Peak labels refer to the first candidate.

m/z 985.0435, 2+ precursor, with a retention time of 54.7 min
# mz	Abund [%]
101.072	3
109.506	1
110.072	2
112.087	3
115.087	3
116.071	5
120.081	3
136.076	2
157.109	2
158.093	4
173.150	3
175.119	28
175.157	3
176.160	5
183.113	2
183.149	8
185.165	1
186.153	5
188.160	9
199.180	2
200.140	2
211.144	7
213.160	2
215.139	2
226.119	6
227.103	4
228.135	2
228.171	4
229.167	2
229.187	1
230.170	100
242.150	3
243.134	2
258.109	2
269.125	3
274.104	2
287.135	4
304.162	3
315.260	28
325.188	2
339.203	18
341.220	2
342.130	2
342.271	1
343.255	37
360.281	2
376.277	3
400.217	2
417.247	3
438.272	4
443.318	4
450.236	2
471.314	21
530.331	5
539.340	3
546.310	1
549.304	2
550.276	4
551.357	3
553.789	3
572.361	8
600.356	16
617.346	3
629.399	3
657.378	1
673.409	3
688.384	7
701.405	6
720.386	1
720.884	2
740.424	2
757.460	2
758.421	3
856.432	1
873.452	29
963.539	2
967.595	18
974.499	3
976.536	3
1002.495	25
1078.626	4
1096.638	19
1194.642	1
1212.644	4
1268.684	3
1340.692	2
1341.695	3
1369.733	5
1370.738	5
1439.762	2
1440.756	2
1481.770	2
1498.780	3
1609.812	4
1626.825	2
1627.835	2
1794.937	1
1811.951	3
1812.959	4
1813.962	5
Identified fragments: 175.119 (y1 +R), 304.162 (y2 +E), 417.247 (y3 +I), 530.331 (y4 +L), 629.399 (y5 +V), 757.460 (y6 +Q), 967.595 (y8 +PL), 1096.638 (y9 +E), 1268.684 (y11 +GD), 1369.733 (y12 +T), 1498.780 (y13 +E), 1626.825 (y14 +Q), 343.255 (b1 +(+229.16)-I), 471.314 (b2 +Q), 600.356 (b3 +E), 701.405 (b4 +T), 758.421 (b5 +G), 873.452 (b6 +D), 1002.495 (b7 +E), 1212.644 (b9 +PL), 1340.692 (b10 +Q), 1439.762 (b11 +V), 157.109 (y1-H2O), 158.093 (y1-NH3), 287.135 (y2-NH3), 400.217 (y3-NH3), 1078.626 (y9-H2O), 1609.812 (y14-NH3), 856.432 (b6-NH3), 315.260 (a1), 443.318 (a2), 572.361 (a3), 673.409 (a4), 974.499 (a7), 976.536 (prec-NH3^2+), 183.149 (internal PL-CO), 185.165 (internal VL-CO), 200.140 (internal QV-CO), 211.144 (internal PL), 213.160 (internal VL), 215.139 (internal IE-CO), 227.103 (internal EP), 228.135 (internal QV), 242.150 (internal LQ), 243.134 (internal IE), 258.109 (internal QE), 274.104 (internal TGD), 339.203 (internal PLQ), 341.220 (internal LQV), 342.130 (internal DEP), 438.272 (internal PLQV), 551.357 (internal PLQVL), 101.072 (Imm-Q), 112.087 (Imm-R-NH3), 230.170 (whole tag), 1341.695 (b10 M+1), 1370.738 (y12 M+1), 1440.756 (b11 M+1), 1627.835 (y14 M+1)
Possible peptides:
#1 (+229.16)-IQETGDEPLQVLIER: 99%
Modifications: a TMT 6/10/11-plex tag on the N-terminus | Molecular formula: C83[13C]4H146N21[15N]O29 | Calculated mass: 1968.0731 Da | Precursor error: -0.3 ppm | Matched intensity: 80% | Bond coverage: 13 of 14 | From protein: A-kinase anchor protein 9 (Akap9, Q70FJ1) | Protein positions: 1139-1153 | Precursor neutral mass: 1968.072 Da | Order not shown by the fragments: P8-L9

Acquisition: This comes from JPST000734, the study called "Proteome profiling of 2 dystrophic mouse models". The biological source of the sample is Mus musculus. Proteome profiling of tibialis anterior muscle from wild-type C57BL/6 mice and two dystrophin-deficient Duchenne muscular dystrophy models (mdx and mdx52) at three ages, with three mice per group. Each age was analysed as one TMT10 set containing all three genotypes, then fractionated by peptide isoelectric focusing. Sample conditions: strain: C57BL/6 background; material: tibialis anterior muscle; health: mixed: healthy and Duchenne muscular dystrophy models; multiplexed genotypes: wild type, mdx, mdx52 (3 mice each); fraction: IEF fraction 18. Proteins were cut into peptides with trypsin. Note that the data were acquired on Q Exactive with HCD fragmentation.